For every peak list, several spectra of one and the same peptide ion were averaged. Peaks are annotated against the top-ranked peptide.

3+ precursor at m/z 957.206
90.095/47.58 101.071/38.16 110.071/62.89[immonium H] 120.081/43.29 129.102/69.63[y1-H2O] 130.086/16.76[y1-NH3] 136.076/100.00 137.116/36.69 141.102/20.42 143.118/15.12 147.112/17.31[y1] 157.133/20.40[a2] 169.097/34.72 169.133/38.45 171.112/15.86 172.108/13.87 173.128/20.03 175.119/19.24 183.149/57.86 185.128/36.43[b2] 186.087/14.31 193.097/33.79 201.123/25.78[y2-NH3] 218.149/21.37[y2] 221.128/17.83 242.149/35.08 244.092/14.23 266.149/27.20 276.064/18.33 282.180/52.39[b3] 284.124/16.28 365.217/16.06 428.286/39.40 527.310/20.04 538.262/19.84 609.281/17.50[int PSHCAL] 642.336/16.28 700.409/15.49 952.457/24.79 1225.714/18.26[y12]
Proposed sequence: ALPLPVSVPSHCALMKPAADKLAVELAK
Estimated confidence: 0.60

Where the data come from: Sample organism: Escherichia coli. Fragmentation = HCD.